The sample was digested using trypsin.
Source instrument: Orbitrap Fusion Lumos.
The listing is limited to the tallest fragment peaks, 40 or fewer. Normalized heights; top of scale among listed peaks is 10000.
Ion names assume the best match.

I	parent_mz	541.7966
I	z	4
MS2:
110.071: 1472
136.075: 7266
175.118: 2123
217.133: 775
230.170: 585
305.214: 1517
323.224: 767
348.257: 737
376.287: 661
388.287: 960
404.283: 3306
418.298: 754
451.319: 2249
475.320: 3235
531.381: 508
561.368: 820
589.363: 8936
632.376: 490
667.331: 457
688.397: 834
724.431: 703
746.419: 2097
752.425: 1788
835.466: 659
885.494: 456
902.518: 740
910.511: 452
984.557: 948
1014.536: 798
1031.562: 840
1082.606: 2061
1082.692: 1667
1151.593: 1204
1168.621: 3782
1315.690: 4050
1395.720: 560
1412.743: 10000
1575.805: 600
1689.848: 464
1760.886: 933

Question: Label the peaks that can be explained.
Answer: [(110.071, "imm(H)"), (136.075, "imm(Y)"), (175.118, "y(1)"), (305.214, "intact tag"), (376.287, "a(1)"), (404.283, "b(1)"), (475.320, "b(2)"), (561.368, "a(3)"), (589.363, "b(3)"), (667.331, "int PFHER"), (724.431, "a(4)"), (746.419, "y(6)"), (752.425, "b(4)"), (885.494, "y(7)-NH3"), (902.518, "y(7)"), (1014.536, "y(8)-NH3"), (1031.562, "y(8)"), (1151.593, "y(9)-NH3"), (1168.621, "y(9)"), (1315.690, "y(10)"), (1395.720, "y(11)-NH3"), (1412.743, "y(11)"), (1575.805, "y(12)"), (1689.848, "y(13)"), (1760.886, "y(14)")]

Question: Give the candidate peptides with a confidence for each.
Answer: [TMTpro]-VANYPFHERPPTYLR (prob. 99%)

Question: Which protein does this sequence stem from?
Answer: Lipase maturation factor 2 (Lmf2, Q8C3X8), residues 543 to 557.

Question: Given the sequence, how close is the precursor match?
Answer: Error +1.1 ppm vs. calculated m/z 541.7960.